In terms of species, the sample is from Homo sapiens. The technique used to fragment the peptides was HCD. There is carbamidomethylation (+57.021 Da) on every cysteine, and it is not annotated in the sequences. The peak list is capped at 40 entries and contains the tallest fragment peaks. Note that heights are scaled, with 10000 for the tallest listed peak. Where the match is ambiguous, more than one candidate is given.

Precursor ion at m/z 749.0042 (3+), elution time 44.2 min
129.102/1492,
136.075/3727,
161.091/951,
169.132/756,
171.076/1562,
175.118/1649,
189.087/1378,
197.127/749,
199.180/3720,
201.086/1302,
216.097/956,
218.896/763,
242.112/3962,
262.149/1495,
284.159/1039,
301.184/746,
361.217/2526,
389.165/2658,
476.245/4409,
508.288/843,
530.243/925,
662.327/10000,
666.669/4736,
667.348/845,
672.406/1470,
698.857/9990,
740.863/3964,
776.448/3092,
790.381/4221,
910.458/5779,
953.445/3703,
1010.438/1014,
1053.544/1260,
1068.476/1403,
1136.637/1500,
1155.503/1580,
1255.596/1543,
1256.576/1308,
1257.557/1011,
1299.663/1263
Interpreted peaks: 175.118 = y(1), 262.149 = y(2), 361.217 = y(3), 476.245 = y(4), 662.327 = y(5), 790.381 = y(6), 953.445 = y(7), 1068.476 = y(8), 1155.503 = y(9), 189.087 = b(2), 389.165 = b(4), 171.076 = b(2)-H2O, 242.112 = b(3)-H2O, 161.091 = a(2), 169.132 = internal PV-CO, 197.127 = internal PV, 201.086 = internal AE, 216.097 = internal SQ, 284.159 = internal PVS, 136.075 = immonium Y
Top hit: STAEPVSQSTTSDYQWDVSR selected as M+1 (confidence 85%)
Mods: none
Molecular formula: C94H142N26O38
Cleavages seen: 11 of 19
Protein: Protein LYRIC (MTDH, Q86UE4)
Protein's organism: Homo sapiens
Neutral mass: 2243.991 Da (M+1 peak)
Residues the ladder does not order: S1-T2, A3-E4, P5-T11